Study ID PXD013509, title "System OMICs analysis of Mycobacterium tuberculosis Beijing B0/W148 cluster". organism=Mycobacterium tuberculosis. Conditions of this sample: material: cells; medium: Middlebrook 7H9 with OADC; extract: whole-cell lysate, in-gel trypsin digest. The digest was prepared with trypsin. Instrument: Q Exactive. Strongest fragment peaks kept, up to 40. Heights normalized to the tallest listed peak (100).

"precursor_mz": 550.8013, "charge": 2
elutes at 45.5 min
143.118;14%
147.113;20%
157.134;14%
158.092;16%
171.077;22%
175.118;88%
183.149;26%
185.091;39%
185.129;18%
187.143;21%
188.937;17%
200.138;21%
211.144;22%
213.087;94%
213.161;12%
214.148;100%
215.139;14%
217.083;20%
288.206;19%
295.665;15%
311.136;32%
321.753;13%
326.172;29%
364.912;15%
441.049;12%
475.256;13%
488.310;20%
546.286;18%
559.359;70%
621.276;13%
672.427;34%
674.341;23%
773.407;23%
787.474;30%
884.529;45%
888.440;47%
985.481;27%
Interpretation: TDPDIATVLR
How sure: confident, 99%
Formula: C47H81N13O17; Matched intensity: 34%; Bonds covered: 7 of 9; Order not fixed by the main ion series: T1-D2, T7-V8
Labelled peaks:
175.118  y1 +R
288.206  y2 +L
488.310  y4 +TV
559.359  y5 +A
672.427  y6 +I
787.474  y7 +D
884.529  y8 +P
217.083  b2 +TD
158.092  y1-17
326.172  internal-PDI